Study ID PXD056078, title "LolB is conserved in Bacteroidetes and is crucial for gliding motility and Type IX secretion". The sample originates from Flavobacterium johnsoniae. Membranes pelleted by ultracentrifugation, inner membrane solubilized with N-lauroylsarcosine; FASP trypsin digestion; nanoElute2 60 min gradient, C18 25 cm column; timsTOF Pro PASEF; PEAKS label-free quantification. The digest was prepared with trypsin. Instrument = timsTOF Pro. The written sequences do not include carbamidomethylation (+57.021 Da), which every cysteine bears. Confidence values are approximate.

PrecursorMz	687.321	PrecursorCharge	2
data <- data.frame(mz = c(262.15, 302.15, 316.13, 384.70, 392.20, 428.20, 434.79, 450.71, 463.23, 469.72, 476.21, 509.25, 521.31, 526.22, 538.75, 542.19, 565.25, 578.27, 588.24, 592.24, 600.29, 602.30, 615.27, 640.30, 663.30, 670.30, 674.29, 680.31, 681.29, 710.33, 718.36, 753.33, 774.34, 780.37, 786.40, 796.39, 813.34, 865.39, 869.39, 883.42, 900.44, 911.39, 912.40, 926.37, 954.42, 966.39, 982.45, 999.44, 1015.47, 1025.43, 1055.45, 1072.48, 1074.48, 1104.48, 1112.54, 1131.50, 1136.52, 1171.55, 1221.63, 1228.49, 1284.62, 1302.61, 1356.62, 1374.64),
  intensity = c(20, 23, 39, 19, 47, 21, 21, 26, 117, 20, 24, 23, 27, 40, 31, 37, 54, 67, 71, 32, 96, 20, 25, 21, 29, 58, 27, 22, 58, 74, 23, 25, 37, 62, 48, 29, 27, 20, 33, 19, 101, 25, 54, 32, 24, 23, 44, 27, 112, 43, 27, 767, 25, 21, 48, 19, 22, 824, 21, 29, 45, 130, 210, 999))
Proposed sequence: AMVGN(deam)NVSHAMNK
Probability correct: 95%
Modifications: deamidation on N5; Chemical formula: C55H92N18O19S2; Calculated mass: 1372.6228 Da; Explained intensity: 50%; Bond coverage: 9 of 12; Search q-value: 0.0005; Protein: Large ribosomal subunit protein bL28 (rpmB, A5F9Z1); Residues: 12-24; Order taken from the database: V7-S8, M11-K13
Marked peaks: y11 (1171.55) | y10 (1072.48) | y12 (1302.61) | y4 (463.23) | y9 (1015.47) | y8 (900.44) | y5 (600.29) | b6 (588.24) | y6-17 (670.30) | y7 (786.40) | y3 (392.20) | b10 (982.45) | b8 (774.34) | y10-17 (1055.45) | y8(2+) (450.71) | b9 (911.39) | b3 (302.15) | y8-17 (883.42) | y7-18(2+) (384.70)